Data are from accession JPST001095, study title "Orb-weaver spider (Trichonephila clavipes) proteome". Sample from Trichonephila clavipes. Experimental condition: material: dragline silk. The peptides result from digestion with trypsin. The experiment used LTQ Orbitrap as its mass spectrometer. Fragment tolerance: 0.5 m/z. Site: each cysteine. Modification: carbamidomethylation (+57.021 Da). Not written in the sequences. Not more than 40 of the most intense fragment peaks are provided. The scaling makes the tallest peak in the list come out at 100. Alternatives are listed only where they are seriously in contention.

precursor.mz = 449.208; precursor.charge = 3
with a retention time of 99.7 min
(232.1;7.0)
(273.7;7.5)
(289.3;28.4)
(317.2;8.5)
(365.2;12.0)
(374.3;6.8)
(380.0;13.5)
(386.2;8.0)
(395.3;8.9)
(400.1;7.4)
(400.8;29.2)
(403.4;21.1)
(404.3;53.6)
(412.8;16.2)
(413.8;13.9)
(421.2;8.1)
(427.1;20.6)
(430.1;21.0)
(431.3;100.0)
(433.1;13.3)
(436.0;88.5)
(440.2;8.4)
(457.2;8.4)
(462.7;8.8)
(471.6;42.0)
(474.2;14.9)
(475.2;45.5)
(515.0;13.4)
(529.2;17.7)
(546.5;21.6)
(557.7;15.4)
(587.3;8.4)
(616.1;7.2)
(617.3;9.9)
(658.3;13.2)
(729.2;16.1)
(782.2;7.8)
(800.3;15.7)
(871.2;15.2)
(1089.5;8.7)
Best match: GGDSGAAAAAAAADGGR
Match probability: 99%
Other contenders: none in contention
Modifications: none
Calculated monoisotopic mass: 1344.6018 Da
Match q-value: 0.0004
Precursor neutral mass: 1344.602 Da
Matched peaks:
y2+ 232.1
y3+ 289.3
y4+ 404.3
y5+ 475.2
y6+ 546.5
y6++ 273.7
y7+ 617.3
y15++ 616.1
b4+ 317.2
b5+ 374.3
b8+ 587.3
b9+ 658.3
b10+ 729.2
b10++ 365.2
b11+ 800.3
b11++ 400.8
b12+ 871.2
b12++ 436.0
b13++ 471.6
b15++ 557.7
y4-H2O+ 386.2
y5-H2O+ 457.2
b11-H2O+ 782.2
b13-H2O++ 462.7
b6-H2O+ or b12-H2O++ 427.1
b14++ or y6-NH3+ 529.2